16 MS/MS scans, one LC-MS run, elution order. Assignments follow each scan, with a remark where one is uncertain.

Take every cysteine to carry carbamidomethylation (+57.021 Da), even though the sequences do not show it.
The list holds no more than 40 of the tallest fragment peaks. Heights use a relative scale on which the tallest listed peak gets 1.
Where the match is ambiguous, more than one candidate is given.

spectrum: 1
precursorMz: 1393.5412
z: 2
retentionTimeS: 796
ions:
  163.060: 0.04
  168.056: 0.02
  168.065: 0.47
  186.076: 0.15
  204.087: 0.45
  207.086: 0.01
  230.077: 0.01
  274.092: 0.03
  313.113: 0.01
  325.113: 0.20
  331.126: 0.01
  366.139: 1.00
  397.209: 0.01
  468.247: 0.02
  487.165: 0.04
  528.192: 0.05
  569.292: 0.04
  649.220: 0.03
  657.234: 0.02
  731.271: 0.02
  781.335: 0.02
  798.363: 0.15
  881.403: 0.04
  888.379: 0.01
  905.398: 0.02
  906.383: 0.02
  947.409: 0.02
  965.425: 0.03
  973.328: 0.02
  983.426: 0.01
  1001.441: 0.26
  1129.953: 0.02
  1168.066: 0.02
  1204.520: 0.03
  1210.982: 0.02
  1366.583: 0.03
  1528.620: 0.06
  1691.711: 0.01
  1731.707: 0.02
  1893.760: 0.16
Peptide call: N(+1987.71)DTASYK (confidence 90%)
Modified residues: an N-glycan of composition HexNAc5Hex6 on N1
Interpreted peaks:
mz,ion
168.07,ox HexNAc-2H2O
186.08,ox HexNAc-H2O
204.09,ox HexNAc
230.08,b2
313.11,b3-H2O
331.13,b3
366.14,ox HexHexNAc
397.21,y3
468.25,y4
528.19,ox Hex2HexNAc
569.29,y5
798.36,Y0
1001.44,Y1
1204.52,Y2
1366.58,Y3
1528.62,Y4

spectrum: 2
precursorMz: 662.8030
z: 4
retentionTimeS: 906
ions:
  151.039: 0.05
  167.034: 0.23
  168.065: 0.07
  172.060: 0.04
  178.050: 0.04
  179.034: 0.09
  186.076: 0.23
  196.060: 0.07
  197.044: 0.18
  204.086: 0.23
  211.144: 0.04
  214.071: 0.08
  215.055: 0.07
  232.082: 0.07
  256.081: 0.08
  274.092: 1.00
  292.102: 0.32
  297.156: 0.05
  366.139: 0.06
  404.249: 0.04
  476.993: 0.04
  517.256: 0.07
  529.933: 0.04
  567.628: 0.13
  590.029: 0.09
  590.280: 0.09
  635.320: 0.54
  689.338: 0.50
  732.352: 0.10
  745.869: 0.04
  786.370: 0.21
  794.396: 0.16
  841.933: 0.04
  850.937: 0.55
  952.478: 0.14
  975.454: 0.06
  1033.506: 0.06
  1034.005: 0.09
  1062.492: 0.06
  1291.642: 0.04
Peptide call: IPAQTKSPEETDKEK plus O-linked sugar of composition HexNAc1Hex1NeuAc2 (+947.323 Da), site not determined (confidence 90%)
Interpreted peaks:
mz,ion
168.07,ox HexNAc-2H2O
186.08,ox HexNAc-H2O
204.09,ox HexNAc
211.14,b2
274.09,ox NeuAc-H2O
292.10,ox NeuAc
297.16,internal PAQ
366.14,ox HexHexNAc
404.25,y3
529.93,y14+++
567.63,Y0+++
635.32,Y1+++
745.87,y13++
794.40,y14++
850.94,Y0++
952.48,Y1++
975.45,y8
1062.49,y9
1291.64,y11

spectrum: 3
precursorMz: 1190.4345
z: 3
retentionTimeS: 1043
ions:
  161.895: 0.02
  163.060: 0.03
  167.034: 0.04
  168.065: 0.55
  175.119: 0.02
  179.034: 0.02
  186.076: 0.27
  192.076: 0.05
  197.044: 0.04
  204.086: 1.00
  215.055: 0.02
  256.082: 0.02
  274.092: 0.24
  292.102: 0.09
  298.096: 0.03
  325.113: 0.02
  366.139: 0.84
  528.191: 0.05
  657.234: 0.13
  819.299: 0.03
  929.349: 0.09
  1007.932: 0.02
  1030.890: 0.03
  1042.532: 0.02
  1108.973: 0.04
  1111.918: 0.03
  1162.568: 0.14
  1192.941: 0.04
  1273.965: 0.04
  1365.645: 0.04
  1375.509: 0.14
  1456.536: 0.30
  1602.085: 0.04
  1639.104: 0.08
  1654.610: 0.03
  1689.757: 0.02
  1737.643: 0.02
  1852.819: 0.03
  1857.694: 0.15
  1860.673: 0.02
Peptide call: unassigned

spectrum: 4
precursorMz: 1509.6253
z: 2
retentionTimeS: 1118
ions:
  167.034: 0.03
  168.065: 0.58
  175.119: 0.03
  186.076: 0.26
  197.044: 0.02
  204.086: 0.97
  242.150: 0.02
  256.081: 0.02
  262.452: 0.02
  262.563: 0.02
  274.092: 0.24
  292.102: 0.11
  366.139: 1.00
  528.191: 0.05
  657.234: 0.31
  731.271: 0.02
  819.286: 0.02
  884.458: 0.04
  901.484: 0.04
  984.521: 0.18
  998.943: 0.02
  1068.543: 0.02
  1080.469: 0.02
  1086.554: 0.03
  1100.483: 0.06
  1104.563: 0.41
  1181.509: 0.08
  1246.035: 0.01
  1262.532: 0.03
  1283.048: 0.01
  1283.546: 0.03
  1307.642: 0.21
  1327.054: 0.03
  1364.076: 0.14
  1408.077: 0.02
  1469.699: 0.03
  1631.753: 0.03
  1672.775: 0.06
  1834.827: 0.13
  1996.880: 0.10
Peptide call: LQLSNGN(+2116.76)R (confidence 90%)
Modified residues: an N-glycan of composition HexNAc5Hex5NeuAc1 on N7
Interpreted peaks:
mz,ion
168.07,ox HexNAc-2H2O
175.12,y1
186.08,ox HexNAc-H2O
204.09,ox HexNAc
242.15,b2
274.09,ox NeuAc-H2O
292.10,ox NeuAc
366.14,ox HexHexNAc
528.19,ox Hex2HexNAc
657.23,ox HexHexNAcNeuAc
901.48,Y0
1104.56,Y1
1307.64,Y2
1469.70,Y3
1631.75,Y4

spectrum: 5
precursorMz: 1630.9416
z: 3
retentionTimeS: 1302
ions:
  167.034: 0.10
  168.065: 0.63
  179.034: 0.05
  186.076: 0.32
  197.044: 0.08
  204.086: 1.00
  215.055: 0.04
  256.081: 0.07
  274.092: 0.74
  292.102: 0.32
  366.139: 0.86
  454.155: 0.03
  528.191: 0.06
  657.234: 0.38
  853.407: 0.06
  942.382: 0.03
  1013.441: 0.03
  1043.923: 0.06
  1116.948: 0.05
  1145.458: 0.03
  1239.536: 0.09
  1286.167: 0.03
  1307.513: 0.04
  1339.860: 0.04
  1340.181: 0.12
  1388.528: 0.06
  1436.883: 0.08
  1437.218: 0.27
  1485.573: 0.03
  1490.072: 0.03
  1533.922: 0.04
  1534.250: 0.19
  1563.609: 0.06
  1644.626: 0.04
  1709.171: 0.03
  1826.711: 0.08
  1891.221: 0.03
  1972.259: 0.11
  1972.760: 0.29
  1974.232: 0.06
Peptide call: GPN(+3007.06)CSEPECPGNCHLR (confidence 90%)
Modified residues: an N-glycan of composition HexNAc5Hex6Fuc1NeuAc3 on N3
Interpreted peaks:
mz,ion
168.07,ox HexNAc-2H2O
186.08,ox HexNAc-H2O
204.09,ox HexNAc
274.09,ox NeuAc-H2O
292.10,ox NeuAc
366.14,ox HexHexNAc
528.19,ox Hex2HexNAc
657.23,ox HexHexNAcNeuAc
853.41,y7
942.38,Y0++
1013.44,y8
1043.92,Y1++
1116.95,Y1+Fuc++
1145.46,Y2++
1239.54,y10
1307.51,Y4++
1388.53,Y5++
1826.71,y15

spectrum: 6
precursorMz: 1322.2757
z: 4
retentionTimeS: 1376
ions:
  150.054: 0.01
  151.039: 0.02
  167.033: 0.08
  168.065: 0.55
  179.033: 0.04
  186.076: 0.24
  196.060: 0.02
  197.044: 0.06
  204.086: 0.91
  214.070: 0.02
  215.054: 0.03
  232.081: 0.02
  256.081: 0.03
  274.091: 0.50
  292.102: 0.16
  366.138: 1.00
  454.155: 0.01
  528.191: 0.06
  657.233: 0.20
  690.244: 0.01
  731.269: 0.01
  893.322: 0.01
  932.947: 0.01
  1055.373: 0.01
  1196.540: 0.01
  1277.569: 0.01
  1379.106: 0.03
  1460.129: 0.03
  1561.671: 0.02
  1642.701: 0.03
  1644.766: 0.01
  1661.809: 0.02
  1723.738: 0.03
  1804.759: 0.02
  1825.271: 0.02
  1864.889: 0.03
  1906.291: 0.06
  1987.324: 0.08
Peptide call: unknown

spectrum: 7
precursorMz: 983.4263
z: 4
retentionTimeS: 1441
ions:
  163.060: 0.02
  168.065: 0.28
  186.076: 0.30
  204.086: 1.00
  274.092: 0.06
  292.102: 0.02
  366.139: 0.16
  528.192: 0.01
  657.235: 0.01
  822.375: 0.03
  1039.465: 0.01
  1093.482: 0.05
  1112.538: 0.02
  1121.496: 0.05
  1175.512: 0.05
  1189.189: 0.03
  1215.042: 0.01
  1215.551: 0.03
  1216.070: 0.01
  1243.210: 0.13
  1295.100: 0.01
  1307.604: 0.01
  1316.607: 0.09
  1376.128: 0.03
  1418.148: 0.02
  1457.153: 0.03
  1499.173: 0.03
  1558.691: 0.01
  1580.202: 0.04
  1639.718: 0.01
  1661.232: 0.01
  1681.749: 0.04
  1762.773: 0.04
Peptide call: no confident match

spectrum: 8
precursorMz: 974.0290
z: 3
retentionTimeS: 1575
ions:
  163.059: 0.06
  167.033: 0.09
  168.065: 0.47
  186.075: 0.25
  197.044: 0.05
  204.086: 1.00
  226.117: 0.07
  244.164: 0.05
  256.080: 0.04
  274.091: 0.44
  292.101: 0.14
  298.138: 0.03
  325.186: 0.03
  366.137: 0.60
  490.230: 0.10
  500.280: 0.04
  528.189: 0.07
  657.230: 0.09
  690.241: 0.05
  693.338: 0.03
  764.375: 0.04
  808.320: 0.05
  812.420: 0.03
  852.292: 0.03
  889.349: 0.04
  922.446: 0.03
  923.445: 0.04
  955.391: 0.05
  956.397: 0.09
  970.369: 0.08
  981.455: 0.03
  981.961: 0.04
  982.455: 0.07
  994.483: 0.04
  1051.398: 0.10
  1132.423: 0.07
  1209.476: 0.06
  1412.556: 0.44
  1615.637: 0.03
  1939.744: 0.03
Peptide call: not identified

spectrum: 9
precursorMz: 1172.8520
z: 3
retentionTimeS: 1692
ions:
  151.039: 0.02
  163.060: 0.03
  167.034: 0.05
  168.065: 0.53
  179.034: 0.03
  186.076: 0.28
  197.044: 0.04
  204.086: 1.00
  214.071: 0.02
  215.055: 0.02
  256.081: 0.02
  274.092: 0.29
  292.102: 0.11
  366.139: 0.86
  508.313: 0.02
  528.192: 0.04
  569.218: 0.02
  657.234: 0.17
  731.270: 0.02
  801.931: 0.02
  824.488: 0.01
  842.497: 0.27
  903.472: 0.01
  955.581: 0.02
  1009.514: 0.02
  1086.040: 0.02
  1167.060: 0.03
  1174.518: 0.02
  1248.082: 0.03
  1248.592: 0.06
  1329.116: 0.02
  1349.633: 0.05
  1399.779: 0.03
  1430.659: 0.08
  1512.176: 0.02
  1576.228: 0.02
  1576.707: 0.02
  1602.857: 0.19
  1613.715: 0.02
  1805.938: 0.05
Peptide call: unassigned

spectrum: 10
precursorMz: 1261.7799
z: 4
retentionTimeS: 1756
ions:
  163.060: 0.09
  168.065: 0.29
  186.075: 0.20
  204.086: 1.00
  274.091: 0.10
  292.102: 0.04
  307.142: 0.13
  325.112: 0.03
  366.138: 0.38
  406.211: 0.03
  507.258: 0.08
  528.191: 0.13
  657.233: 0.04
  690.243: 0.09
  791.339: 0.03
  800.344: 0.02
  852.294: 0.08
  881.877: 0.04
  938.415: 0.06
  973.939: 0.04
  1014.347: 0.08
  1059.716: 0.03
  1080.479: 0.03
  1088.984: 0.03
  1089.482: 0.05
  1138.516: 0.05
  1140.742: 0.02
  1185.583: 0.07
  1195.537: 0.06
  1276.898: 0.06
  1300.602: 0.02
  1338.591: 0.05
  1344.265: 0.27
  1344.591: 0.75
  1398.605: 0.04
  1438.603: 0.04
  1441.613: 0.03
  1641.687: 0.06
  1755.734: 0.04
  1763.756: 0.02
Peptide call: no peptide assigned

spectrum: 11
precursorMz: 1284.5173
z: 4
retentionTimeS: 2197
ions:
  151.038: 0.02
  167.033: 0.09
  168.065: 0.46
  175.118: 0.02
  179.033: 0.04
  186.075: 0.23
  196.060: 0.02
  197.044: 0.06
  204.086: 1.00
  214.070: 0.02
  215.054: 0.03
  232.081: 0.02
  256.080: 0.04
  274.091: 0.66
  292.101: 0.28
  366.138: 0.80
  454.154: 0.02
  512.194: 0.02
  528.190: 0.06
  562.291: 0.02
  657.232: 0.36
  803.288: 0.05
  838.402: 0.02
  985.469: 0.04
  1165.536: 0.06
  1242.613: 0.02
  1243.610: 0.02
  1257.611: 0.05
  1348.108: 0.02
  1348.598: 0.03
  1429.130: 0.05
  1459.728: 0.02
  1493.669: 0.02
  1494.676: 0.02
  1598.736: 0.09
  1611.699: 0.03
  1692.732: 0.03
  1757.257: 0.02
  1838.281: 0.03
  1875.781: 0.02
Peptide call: EN(+3007.06)LTAPGSDSAVFFEQGTTR as its M+1 isotope (confidence 90%)
Modified residues: an N-glycan of composition HexNAc5Hex6Fuc1NeuAc3 on N2
Interpreted peaks:
mz,ion
168.07,ox HexNAc-2H2O
175.12,y1
186.08,ox HexNAc-H2O
204.09,ox HexNAc
274.09,ox NeuAc-H2O
292.10,ox NeuAc
366.14,ox HexHexNAc
512.19,ox HexHexNAcFuc
528.19,ox Hex2HexNAc
562.29,y5
657.23,ox HexHexNAcNeuAc
838.40,y7
985.47,y8
1165.54,Y1++
1242.61,y11
1243.61,y11 isotope
1348.11,Y3++
1348.60,Y3++ isotope
1429.13,Y4++
1598.74,y15

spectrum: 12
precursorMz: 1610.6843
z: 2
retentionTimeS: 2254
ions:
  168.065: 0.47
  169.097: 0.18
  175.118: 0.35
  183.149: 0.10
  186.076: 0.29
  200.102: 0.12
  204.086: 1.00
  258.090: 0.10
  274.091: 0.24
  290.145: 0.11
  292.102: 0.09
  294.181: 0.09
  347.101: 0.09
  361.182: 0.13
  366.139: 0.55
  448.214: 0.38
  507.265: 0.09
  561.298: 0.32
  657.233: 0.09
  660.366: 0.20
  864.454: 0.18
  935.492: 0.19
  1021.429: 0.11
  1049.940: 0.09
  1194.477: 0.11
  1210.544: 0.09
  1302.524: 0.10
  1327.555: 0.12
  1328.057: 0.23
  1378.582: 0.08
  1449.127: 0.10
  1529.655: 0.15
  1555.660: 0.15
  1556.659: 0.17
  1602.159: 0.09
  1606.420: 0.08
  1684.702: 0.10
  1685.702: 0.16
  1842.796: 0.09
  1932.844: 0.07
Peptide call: no peptide assigned

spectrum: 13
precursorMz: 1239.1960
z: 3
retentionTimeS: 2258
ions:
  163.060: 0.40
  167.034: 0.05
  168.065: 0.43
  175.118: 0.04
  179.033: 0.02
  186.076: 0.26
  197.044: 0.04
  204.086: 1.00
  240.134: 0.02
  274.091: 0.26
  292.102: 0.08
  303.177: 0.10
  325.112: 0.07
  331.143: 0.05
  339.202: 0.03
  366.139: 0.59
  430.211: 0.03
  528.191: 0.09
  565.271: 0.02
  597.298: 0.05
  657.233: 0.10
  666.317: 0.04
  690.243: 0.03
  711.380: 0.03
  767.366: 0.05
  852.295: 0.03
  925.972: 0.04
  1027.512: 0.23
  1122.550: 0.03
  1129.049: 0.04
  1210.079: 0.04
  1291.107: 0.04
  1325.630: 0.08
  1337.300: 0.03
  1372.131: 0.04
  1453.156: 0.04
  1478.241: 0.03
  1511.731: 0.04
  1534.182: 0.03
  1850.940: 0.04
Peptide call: GLCVLSVGANLTTFDGAR plus an N-glycan near 1865 Da; its composition is open (confidence 90%)
Interpreted peaks:
mz,ion
168.07,ox HexNAc-2H2O
175.12,y1
186.08,ox HexNAc-H2O
204.09,ox HexNAc
303.18,y3
331.14,b3
366.14,ox HexHexNAc
430.21,b4
528.19,ox Hex2HexNAc
565.27,y5
666.32,y6
767.37,y7
925.97,Y0++
1027.51,Y1++
1122.55,y11
1129.05,Y2++
1210.08,Y3++
1291.11,Y4++
1372.13,Y5++
1850.94,Y0

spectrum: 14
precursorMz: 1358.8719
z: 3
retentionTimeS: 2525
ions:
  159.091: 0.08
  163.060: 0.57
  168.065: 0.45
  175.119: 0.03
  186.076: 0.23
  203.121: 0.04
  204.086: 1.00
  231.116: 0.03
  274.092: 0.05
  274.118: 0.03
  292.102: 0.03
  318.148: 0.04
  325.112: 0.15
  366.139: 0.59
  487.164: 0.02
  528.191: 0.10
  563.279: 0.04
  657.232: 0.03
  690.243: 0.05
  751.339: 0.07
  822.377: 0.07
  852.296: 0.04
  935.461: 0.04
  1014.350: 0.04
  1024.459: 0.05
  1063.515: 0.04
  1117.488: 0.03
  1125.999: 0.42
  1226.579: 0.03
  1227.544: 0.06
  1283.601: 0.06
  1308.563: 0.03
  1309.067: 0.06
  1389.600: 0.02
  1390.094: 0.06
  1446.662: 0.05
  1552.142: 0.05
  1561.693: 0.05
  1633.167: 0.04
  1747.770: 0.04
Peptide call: no reliable match

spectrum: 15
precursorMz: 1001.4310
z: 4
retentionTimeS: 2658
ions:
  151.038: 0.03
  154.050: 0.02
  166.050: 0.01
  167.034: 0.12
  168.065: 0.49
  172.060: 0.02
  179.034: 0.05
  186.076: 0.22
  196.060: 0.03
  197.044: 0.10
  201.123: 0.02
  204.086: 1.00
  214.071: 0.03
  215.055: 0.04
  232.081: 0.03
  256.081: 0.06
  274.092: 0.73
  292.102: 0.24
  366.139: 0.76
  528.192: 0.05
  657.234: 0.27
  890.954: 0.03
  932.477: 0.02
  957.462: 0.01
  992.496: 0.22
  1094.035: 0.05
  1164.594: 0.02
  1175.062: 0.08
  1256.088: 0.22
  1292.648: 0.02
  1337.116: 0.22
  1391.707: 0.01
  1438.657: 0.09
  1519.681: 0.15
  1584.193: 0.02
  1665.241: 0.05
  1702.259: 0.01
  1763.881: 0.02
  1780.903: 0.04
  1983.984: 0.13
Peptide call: DLQSLEDILHQVENK carrying about 2222 Da of N-glycan of unsettled composition (confidence 90%)
Interpreted peaks:
mz,ion
168.07,ox HexNAc-2H2O
186.08,ox HexNAc-H2O
201.12,a2
204.09,ox HexNAc
274.09,ox NeuAc-H2O
292.10,ox NeuAc
366.14,ox HexHexNAc
528.19,ox Hex2HexNAc
657.23,ox HexHexNAcNeuAc
890.95,Y0++
992.50,Y1++
1094.04,Y2++
1164.59,b10
1175.06,Y3++
1256.09,Y4++
1292.65,b11
1337.12,Y5++
1391.71,b12
1780.90,Y0
1983.98,Y1

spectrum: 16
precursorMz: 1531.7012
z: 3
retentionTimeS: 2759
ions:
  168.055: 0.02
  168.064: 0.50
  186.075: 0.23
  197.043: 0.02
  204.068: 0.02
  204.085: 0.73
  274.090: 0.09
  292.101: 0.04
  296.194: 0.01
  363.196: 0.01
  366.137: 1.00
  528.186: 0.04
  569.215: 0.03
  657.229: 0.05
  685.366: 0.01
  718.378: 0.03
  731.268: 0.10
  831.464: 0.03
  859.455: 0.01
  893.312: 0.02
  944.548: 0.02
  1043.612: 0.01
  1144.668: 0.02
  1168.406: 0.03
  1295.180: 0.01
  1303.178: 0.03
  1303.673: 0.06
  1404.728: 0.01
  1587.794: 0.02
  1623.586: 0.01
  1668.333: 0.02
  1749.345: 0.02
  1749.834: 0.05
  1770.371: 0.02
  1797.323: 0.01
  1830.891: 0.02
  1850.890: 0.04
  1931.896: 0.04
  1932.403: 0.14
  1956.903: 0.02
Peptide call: LSLLEEPGNGTFTVILNQLTSR carrying about 2191 Da of N-glycan of unsettled composition (confidence 90%)
Interpreted peaks:
mz,ion
168.06,ox HexNAc-2H2O
186.08,ox HexNAc-H2O
204.09,ox HexNAc
296.19,b3-H2O
363.20,y3
366.14,ox HexHexNAc
528.19,ox Hex2HexNAc
685.37,b6
718.38,y6
831.46,y7
859.46,y16++
944.55,y8
1043.61,y9
1144.67,y10
1303.18,Y1++
1303.67,Y1++ isotope
1404.73,Y2++

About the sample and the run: The enzyme used for digestion was trypsin. Ion dissociation was performed by HCD.